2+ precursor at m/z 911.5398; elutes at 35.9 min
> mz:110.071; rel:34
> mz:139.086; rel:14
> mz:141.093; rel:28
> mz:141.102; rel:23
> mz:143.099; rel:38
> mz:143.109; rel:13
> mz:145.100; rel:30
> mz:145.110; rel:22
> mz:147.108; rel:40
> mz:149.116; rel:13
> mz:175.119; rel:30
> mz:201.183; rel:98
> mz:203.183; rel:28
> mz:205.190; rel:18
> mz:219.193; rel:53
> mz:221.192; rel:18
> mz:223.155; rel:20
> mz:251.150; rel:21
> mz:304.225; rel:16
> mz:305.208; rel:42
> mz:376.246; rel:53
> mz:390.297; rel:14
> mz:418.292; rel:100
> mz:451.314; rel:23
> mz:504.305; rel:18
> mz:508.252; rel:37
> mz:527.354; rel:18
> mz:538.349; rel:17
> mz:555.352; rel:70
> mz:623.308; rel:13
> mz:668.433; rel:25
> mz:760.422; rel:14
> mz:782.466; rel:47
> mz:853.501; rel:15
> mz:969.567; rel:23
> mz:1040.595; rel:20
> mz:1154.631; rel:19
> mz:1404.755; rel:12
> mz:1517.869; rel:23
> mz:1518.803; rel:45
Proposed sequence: (itraq8)-IHITAEAPFSK(itraq8), 0.99
Monoisotopic mass: 1821.0610 Da; Intensity explained: 40%; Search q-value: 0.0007; Precursor neutral mass: 1821.065 Da; Residues whose order the peaks leave open: T4-E6, P8-F9
Peak labels:
110.071: imm H
305.208: intact tag
390.297: a1
418.292: b1
451.314: y1
527.354: a2
538.349: y2
555.352: b2
668.433: b3
782.466: y4
853.501: y5
969.567: b6
1040.595: b7
1154.631: y8
1404.755: y10

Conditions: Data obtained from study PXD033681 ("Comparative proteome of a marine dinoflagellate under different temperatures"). The sample is from Prorocentrum donghaiense. The study asks how temperature changes the proteome of the marine dinoflagellate Prorocentrum donghaiense. Cultures were acclimated semi-continuously at 19, 22, 25 and 28 °C, and two biological replicates per temperature were combined in one iTRAQ 8-plex set that was fractionated before LC-MS/MS. Experimental condition: material: cells; medium: K medium in filtered seawater (30 psu); itraq mix: 19, 22, 25 and 28 °C, two biological replicates each. Proteolysis: trypsin. Instrument and fragmentation method: Q Exactive, HCD.